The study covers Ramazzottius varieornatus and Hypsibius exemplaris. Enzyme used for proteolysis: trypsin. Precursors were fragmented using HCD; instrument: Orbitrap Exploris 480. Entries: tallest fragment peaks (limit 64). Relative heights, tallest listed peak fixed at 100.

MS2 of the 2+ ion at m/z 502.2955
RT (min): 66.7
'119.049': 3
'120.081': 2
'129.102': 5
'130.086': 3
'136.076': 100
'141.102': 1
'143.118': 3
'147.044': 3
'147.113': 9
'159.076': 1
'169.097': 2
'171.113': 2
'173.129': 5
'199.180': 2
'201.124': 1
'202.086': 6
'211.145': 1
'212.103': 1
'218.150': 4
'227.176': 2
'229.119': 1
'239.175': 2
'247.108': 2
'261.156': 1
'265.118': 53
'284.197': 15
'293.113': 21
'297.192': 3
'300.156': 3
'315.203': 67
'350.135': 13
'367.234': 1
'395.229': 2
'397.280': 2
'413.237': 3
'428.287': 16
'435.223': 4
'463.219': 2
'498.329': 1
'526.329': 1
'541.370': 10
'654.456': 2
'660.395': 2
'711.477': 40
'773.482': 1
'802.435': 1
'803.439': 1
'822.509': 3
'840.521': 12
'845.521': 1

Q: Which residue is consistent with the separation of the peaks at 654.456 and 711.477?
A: The gap comes to 57.021. The residue that fits is glycine (G), residue mass 57.021.

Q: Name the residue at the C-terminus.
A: It is lysine (K).

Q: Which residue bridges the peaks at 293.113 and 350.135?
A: The gap equals 57.022 and corresponds to glycine (G), which has a residue mass of 57.021.

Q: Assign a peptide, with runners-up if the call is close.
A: YEGIILPAK
How sure: firm, 99%

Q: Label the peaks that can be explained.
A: y1 at 147.113; y2 at 218.150; y3 at 315.203; y4 at 428.287; y5 at 541.370; y6 at 654.456; y7 at 711.477; y8 at 840.521; b2 at 293.113; b3 at 350.135; b4 at 463.219; y1-18 at 129.102; y1-17 at 130.086; y2-17 at 201.124; y3-18 at 297.192; y8-18 at 822.509; a2 at 265.118; a4 at 435.223; int PA-28 at 141.102; int GI-28 at 143.118; int PA at 169.097; int GI at 171.113; int II-28 at 199.180; int LP at 211.145; int II at 227.176; int GII at 284.197; int EGI at 300.156; int GIIL at 397.280; int EGII at 413.237; Y immonium at 136.076